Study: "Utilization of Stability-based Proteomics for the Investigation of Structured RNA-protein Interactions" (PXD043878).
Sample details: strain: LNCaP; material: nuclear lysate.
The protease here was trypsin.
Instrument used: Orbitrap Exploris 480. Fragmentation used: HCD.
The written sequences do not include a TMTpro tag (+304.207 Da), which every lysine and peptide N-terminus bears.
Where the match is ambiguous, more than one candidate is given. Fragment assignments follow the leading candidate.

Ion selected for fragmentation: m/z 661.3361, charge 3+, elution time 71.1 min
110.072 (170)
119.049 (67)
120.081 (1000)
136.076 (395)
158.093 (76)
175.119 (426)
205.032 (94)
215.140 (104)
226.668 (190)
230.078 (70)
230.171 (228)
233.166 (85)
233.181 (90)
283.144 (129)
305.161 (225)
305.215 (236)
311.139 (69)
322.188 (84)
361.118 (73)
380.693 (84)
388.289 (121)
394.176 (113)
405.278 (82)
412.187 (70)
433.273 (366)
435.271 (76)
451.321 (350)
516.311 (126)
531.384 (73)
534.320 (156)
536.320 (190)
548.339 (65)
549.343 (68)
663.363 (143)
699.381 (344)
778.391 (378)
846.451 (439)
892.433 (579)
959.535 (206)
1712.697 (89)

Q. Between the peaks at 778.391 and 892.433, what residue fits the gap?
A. Spacing 114.042 -> asparagine (N), residue mass 114.043.

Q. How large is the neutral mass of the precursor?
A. The expression (m/z − 1.00728) × 3 evaluates to 1980.986 Da.

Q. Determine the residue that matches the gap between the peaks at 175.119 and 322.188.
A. The difference is 147.069, which corresponds to phenylalanine (F), residue mass 147.068.

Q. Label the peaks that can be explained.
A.
  120.081 imm. F
  136.076 imm. Y
  158.093 y1-NH3
  175.119 y1
  215.140 int TI
  230.078 int DN
  283.144 int FY-CO
  305.161 y2-NH3
  305.215 tag ion
  311.139 int FY
  322.188 y2
  361.118 int DNM
  394.176 int FYT-H2O
  405.278 a1
  412.187 int FYT
  433.273 b1
  435.271 y3
  516.311 b2-H2O
  534.320 b2
  536.320 y4
  663.363 b3
  699.381 y5
  778.391 b4
  846.451 y6
  892.433 b5
  959.535 y7

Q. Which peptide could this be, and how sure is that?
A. QTEDNMLFYTIFR (confident)